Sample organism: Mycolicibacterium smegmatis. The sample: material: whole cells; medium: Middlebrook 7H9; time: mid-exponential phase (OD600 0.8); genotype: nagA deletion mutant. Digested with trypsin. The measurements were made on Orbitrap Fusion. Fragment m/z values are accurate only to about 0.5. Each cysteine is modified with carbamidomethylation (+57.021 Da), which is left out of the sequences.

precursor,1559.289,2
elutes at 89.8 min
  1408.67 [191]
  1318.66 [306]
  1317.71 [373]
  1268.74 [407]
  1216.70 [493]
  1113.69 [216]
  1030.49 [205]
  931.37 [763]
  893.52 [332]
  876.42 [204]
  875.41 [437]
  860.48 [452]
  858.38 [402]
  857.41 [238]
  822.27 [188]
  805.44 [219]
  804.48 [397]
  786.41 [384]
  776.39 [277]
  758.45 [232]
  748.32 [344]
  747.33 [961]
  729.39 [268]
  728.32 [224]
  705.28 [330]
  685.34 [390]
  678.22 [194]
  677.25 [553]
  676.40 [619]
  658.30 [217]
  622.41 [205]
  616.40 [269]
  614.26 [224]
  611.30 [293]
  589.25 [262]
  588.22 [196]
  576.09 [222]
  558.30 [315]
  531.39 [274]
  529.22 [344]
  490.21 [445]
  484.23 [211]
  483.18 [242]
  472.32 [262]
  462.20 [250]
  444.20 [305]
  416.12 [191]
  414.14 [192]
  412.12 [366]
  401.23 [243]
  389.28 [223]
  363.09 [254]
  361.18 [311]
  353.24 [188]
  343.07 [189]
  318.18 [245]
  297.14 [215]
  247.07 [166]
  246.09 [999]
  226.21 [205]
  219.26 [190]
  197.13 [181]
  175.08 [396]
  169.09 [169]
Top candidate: VFAGSSTATAPVTNPATGAVTGEVALASVEDAR
Probability correct: 0.99
Calculated monoisotopic mass: 3116.5626 Da | Matched intensity: 54% | Bonds covered: 16 of 32 | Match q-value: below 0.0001 | Protein: methylmalonate-semialdehyde dehydrogenase (CoA acylating) (MSMEI_2387, I7FBH2) | Residues: 13-45 | Observed mass: 3116.563 Da
Peak labels:
246.09 y2
747.33 y7
931.37 y9
676.40 y6
1216.70 y12
860.48 y8
490.21 y4
875.41 b10-H2O
804.48 b9-H2O
175.08 y1
1317.71 y13
748.32 y7 13C
893.52 b10
361.18 y3
1318.66 y13 13C
444.20 b5-H2O
531.39 b6-H2O
729.39 y7-H2O
589.25 y5
462.20 b5
318.18 b3
805.44 b9-H2O 13C
658.30 y6-H2O
1030.49 y10
622.41 a7
876.42 b10-H2O 13C
219.26 a2
343.07 y3-H2O
822.27 b9